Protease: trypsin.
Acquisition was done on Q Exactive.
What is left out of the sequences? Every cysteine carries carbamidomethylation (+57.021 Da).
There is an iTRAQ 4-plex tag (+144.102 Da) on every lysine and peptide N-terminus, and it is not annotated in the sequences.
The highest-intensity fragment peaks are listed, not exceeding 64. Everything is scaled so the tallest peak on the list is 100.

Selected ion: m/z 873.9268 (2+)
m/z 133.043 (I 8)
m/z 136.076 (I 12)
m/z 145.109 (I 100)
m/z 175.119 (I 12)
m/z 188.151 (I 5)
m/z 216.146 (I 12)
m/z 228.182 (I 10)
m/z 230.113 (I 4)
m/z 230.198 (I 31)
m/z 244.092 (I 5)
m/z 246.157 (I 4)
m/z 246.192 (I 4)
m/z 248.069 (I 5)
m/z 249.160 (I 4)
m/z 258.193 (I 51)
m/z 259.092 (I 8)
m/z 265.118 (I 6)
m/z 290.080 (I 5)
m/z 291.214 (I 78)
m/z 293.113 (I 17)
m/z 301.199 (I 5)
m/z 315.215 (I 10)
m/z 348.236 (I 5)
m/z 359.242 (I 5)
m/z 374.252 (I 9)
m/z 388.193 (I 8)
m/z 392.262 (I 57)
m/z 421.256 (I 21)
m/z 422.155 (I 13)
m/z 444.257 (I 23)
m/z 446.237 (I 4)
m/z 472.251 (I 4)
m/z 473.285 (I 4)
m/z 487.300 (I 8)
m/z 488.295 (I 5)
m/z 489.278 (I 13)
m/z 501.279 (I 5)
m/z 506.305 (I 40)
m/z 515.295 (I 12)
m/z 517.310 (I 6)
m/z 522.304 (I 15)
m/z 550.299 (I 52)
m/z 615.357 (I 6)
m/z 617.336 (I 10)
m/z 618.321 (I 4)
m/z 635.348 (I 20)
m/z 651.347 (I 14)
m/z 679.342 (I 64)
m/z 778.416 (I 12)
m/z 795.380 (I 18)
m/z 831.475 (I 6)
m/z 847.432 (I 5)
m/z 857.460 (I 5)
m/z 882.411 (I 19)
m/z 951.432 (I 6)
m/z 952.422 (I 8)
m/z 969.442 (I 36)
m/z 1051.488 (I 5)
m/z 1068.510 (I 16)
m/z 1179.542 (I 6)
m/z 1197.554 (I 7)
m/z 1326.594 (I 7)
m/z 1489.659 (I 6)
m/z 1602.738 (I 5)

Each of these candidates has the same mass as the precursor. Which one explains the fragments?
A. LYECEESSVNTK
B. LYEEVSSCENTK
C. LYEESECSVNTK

B, sequence LYEEVSSCENTK. Matched ions (b and y): 9 for A, 16 for B and 11 for C.

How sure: high, 99%
Fragment ions: 291.21 -> y1 | 392.26 -> y2 | 506.31 -> y3 | 635.35 -> y4 | 795.38 -> y5 | 882.41 -> y6 | 969.44 -> y7 | 1068.51 -> y8 | 1197.55 -> y9 | 1326.59 -> y10 | 1489.66 -> y11 | 258.19 -> b1 | 421.26 -> b2 | 550.30 -> b3 | 679.34 -> b4 | 778.42 -> b5 | 374.25 -> y2-18 | 488.30 -> y3-18 | 489.28 -> y3-17 | 617.34 -> y4-18 | 618.32 -> y4-17 | 951.43 -> y7-18 | 952.42 -> y7-17 | 1051.49 -> y8-17 | 1179.54 -> y9-18 | 847.43 -> b6-18 | 230.20 -> a1 | 522.30 -> a3 | 651.35 -> a4 | 244.09 -> internal-EN | 248.07 -> internal-SC | 259.09 -> internal-EE | 265.12 -> internal-YE-28 | 290.08 -> internal-CE | 293.11 -> internal-YE | 422.16 -> internal-YEE | 133.04 -> imm(C(cam)) | 136.08 -> imm(Y) | 145.11 -> cleaved tag